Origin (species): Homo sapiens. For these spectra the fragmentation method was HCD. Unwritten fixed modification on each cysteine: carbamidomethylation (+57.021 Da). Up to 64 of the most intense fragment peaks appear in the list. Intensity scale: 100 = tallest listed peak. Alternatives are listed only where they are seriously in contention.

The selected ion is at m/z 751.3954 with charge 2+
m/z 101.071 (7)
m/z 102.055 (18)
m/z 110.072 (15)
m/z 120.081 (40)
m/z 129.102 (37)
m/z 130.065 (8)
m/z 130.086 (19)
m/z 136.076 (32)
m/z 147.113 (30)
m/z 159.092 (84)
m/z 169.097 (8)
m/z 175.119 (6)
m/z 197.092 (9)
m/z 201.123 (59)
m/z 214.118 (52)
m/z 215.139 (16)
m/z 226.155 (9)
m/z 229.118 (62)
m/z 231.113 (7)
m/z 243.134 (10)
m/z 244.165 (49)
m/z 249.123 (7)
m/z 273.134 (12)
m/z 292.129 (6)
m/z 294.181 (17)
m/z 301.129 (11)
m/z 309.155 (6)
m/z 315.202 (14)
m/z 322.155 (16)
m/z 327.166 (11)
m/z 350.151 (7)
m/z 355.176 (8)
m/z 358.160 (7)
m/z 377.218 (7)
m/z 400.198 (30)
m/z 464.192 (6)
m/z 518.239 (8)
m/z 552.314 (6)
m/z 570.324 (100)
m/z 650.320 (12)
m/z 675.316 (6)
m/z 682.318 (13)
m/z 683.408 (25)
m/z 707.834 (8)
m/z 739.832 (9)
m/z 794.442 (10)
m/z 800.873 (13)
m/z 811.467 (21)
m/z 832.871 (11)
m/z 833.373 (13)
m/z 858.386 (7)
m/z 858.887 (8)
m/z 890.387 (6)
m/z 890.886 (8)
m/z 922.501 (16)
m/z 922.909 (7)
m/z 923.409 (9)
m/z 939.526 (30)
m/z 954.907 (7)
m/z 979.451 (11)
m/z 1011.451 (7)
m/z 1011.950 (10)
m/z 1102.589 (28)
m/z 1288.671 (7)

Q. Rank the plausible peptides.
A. VNWYQQLPGTAPK (confidence 99%)

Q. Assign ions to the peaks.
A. immonium Q = 101.071; y1-H2O = 129.102; y1-NH3 = 130.086; immonium Y = 136.076; y1 = 147.113; immonium W = 159.092; int(AP) = 169.097; b2-NH3 = 197.092; b2 = 214.118; y2-H2O = 226.155; y2 = 244.165; int(NW-CO) = 273.134; int(YQ) = 292.129; int(NW) = 301.129; y3 = 315.202; int(WY-CO) = 322.155; int(PGTA) = 327.166; int(WY) = 350.151; b3 = 400.198; int(NWY) = 464.192; y6-H2O = 552.314; y6 = 570.324; y7 = 683.408; y8-NH3 = 794.442; y8 = 811.467; y9-NH3 = 922.501; y9 = 939.526; y10 = 1102.589; y11 = 1288.671

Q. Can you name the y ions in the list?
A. y1, y2, y3, y6, y7, y8, y9, y10 and y11.

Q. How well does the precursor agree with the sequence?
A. Computed m/z 751.3935, giving +2.5 ppm error.

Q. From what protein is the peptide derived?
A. Immunoglobulin lambda variable 1-44 (IGLV1-44, P01699), residues 53 to 65.